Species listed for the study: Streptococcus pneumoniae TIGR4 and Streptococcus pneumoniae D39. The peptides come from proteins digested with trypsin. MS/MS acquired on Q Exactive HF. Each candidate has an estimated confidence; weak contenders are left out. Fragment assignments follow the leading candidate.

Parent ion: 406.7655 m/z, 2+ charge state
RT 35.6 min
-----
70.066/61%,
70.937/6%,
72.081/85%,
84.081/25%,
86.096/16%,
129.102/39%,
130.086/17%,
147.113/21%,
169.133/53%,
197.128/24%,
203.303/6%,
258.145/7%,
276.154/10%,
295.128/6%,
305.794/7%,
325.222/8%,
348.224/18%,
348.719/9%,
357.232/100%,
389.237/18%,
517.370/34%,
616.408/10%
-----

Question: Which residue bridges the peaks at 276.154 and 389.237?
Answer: Gap: 113.083 | Match: leucine or isoleucine (L/I) | Residue mass: 113.084

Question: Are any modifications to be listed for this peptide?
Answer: The answer is no.

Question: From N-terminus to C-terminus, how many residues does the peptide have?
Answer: Residue count: 7.

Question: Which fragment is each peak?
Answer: y1 at 147.113, y2 at 276.154, y3 at 389.237, y5 at 616.408, y6 2+ at 357.232, b2 at 197.128, y1-H2O at 129.102, y1-NH3 at 130.086, y2-H2O at 258.145, y6-H2O 2+ at 348.224, y6-NH3 2+ at 348.719, a2 at 169.133, internal-PVK at 325.222, imm P at 70.066, imm V at 72.081, imm K-NH3 at 84.081, imm L/I at 86.096

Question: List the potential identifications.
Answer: VPVKLEK (confident, 98%)

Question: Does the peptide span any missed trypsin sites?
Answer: Total missed: 1 (after K4).